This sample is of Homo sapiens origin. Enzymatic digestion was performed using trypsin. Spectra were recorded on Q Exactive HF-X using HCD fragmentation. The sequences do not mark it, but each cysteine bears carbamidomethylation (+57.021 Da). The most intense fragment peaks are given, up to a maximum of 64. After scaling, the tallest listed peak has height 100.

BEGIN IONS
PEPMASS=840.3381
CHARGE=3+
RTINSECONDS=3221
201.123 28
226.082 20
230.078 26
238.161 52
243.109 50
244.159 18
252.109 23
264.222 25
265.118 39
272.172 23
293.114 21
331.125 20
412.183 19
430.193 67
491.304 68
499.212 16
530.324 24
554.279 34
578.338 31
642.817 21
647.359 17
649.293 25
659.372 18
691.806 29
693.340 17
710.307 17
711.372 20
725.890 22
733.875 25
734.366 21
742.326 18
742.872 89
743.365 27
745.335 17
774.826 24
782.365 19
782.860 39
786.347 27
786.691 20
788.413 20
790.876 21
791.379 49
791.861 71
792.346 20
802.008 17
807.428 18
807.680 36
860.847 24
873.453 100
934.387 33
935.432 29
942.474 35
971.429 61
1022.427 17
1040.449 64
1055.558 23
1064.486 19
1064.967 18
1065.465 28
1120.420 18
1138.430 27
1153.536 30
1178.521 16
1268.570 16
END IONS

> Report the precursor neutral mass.
Neutral mass = 3 × (m/z − 1.00728) = 2517.992 Da.

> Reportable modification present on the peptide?
Yes, namely a SILAC label on K3, phosphorylation on S9, oxidation on M14 and a SILAC label on K20.

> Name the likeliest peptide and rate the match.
{"YEK(+4)EFGDGS(ph)DENEM(ox)EEHELK(+4)": 0.99}

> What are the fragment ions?
264.222 y2, 265.118 a2, 293.114 b2, 530.324 y4, 554.279 b4, 659.372 y5, 774.826 y13-H3PO4++, 788.413 y6, 807.680 precursor-H3PO4+++, 860.847 y15-H3PO4++, 934.387 y16-H3PO4++, 935.432 y7, 1064.486 y8, 1064.967 y18-H3PO4++, 1065.465 y18-H3PO4++ iso1, 1178.521 y9

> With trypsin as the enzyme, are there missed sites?
No.

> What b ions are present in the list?
b2 and b4.

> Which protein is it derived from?
DnaJ homolog subfamily C member 21 (DNAJC21, Q5F1R6), residues 275 to 294.

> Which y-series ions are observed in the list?
y2, y4, y5, y6, y7, y8 and y9.